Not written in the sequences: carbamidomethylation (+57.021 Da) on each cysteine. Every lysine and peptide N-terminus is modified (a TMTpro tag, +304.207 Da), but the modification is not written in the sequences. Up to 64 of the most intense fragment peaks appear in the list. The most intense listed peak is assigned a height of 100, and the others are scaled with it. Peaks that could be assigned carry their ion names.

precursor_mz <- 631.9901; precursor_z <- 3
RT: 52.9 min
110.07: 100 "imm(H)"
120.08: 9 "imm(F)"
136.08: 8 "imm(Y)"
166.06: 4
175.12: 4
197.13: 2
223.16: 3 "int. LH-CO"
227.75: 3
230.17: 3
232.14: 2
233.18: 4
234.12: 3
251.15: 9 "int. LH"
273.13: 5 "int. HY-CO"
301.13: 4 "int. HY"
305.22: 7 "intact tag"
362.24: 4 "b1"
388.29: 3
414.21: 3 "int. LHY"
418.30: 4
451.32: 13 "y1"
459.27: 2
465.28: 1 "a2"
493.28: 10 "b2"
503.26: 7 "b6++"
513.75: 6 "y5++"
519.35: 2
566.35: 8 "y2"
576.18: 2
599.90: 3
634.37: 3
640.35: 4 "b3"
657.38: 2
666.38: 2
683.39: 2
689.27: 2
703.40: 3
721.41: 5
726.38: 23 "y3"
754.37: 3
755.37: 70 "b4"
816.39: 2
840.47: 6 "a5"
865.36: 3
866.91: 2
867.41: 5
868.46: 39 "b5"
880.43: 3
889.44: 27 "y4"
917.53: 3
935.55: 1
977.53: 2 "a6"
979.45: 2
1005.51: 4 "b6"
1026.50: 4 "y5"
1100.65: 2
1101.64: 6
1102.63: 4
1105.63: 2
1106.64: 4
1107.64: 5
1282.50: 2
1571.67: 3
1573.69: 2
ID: GMFDLHYCDK
ID confidence: 99%
Mods: only the fixed ones
Formula: C72[13C]14H130N16[15N]4O23S2
Matched intensity: 77%
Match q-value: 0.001
Precursor neutral mass: 1892.948 Da
Peptide ends: one end was not made by the enzyme

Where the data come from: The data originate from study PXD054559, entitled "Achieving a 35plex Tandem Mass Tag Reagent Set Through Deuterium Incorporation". Species of origin: Homo sapiens. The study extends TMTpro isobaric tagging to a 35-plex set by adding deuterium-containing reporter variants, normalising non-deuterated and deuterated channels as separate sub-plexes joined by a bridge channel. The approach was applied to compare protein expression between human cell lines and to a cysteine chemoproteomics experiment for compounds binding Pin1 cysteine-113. The sample: material: cells. Proteolysis was carried out with trypsin. Fragmentation technique: HCD.